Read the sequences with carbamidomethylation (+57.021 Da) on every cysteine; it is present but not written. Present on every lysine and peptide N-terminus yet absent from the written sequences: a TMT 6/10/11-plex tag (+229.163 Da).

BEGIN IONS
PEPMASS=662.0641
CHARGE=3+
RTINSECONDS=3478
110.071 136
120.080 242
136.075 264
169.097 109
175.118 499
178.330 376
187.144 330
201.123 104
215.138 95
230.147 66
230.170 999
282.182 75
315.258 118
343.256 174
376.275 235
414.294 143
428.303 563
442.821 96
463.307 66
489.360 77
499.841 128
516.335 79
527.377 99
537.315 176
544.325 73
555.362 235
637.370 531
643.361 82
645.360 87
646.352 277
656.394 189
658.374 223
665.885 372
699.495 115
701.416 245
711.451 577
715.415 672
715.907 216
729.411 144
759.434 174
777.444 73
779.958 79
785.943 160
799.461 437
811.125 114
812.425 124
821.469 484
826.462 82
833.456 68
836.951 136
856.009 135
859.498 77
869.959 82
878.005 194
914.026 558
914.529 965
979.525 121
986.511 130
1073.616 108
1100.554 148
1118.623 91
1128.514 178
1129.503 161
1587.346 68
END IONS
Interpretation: IAIKNCDGVPALVR
P(correct): 0.99
Modifications: only the fixed ones | Precursor error: -0.0 ppm | Bonds covered: 11 of 13 | Protein: Catenin delta-1 (CTNND1, O60716) | Residues: 445-458 | Taxon: Homo sapiens
Ions assigned:
175.12: y1+
555.36: y5+
711.45: y7+
986.51: y9+
1100.55: y10+
729.41: y11++
785.94: y12++
821.47: y13++
343.26: b1+
414.29: b2+
527.38: b3+
442.82: b4++
499.84: b5++
637.37: b7++
665.89: b8++
715.42: b9++
799.46: b11++
856.01: b12++
777.44: y12-NH3++
315.26: a1+
656.39: prec-NH3+++
282.18: internal-PAL
230.17: cleaved tag

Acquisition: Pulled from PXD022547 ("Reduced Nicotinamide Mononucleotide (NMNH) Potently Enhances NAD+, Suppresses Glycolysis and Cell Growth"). organism=Homo sapiens. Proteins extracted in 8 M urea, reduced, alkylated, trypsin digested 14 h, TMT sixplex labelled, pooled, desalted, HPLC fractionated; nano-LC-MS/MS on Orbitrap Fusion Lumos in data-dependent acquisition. Experimental condition: material: cultured cells. The digesting enzyme was trypsin. Which instrument and fragmentation? Orbitrap Fusion Lumos and HCD.